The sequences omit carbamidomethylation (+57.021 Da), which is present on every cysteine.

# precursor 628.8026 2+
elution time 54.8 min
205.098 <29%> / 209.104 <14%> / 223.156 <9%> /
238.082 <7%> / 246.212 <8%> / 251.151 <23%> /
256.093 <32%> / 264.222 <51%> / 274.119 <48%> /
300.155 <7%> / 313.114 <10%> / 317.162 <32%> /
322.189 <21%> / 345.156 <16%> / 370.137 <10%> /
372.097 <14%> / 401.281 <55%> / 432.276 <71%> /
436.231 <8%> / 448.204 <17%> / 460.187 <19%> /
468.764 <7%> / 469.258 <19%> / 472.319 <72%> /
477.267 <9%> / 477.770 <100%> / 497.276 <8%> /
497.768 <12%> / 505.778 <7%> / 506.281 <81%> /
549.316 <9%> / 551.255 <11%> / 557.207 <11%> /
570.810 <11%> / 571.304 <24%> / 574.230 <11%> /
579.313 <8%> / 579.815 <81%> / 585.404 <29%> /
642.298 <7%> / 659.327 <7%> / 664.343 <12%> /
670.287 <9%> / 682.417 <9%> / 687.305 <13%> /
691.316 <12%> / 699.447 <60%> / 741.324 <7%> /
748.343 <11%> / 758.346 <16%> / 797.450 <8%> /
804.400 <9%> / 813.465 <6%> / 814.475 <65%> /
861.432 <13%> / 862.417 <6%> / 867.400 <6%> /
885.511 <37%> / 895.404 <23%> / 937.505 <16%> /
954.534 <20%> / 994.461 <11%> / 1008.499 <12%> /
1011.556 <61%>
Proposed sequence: FGS[Phospho]ADNIAHLK[Label:2H(4)]
Match confidence: near certain
Runners-up: -
Precursor mass error: +0.5 ppm; Matched intensity: 70%; Bonds covered: 8 of 10; Order not shown by the fragments: F1-G2, L10-K11
Fragment ions:
y2 264.222
y3 401.281
y4 472.319
y5 585.404
y6 699.447
y7 814.475
y8 885.511
b2 205.098
b3 372.097
y2-H2O 246.212
y6-NH3 682.417
y7-NH3 797.450
y9-H3PO4 954.534
y9-H3PO4++ 477.770
y10-H3PO4 1011.556
y10-H3PO4++ 506.281
b3-H3PO4 274.119
b4-H3PO4 345.156
b5-H3PO4 460.187
b6-H3PO4 574.230
b7-H3PO4 687.305
b8-H3PO4 758.346
b9-H3PO4 895.404
b9-H3PO4++ 448.204
b10-H3PO4 1008.499
p-H3PO4++ 579.815
internal-AH 209.104
internal-HL-CO 223.156
internal-HL 251.151
internal-IAH 322.189
internal-NIAH 436.231

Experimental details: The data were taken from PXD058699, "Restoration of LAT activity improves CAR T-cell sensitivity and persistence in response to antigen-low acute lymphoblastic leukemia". The sample material stems from Homo sapiens. Conditions of this sample: strain: Jurkat (CD22BBz CAR clone) co-incubated with NALM6; material: cells; time: 15 min co-incubation; extract: phosphopeptides (TiO2 and Fe-NTA enrichment); fraction: high pH fraction 6. The digest was prepared with trypsin. Instrument and fragmentation method: Q Exactive HF-X, HCD.